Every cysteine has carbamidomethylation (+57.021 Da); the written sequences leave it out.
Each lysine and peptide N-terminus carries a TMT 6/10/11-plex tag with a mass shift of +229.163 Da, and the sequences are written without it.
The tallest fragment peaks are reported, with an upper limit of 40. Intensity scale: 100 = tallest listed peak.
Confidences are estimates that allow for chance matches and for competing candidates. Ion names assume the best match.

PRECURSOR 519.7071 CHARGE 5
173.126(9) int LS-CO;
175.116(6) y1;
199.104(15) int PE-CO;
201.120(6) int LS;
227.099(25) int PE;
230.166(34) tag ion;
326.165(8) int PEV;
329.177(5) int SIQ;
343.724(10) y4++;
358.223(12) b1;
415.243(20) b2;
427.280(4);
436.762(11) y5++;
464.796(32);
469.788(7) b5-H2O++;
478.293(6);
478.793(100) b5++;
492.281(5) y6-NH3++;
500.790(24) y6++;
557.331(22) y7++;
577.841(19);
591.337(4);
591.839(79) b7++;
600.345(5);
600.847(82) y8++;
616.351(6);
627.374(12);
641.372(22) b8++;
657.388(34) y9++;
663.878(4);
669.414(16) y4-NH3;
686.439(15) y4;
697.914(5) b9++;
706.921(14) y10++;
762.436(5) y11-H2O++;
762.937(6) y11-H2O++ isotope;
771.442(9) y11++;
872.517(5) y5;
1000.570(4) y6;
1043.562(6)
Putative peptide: QGPSKPEVLSIQWPGKR, confident
PTMs: only the fixed ones; Chemical formula: C110[13C]12H199N28[15N]3O30; Precursor error: -12.4 ppm; Cleavages seen: 12 of 16; Protein match: N-terminal EF-hand calcium-binding protein 1 (Necab1, Q8BG18); Protein positions: 166-182; Taxon: Mus musculus; Measured neutral mass: 2593.499 Da; Order taken from the database: P3-K5, P14-K16

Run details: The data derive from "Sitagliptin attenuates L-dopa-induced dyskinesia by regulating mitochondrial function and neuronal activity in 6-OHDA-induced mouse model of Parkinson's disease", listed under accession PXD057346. The sample comes from Mus musculus. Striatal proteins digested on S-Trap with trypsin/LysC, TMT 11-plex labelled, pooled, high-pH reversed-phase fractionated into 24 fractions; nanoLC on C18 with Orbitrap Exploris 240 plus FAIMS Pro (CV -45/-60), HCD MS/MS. Recorded for this sample: run type: fraction series; material: striatum; mixed conditions: vehicle + L-dopa and sitagliptin + L-dopa; fraction: fraction 05. Proteolysis was carried out with trypsin. These are HCD spectra acquired on Orbitrap Exploris 240.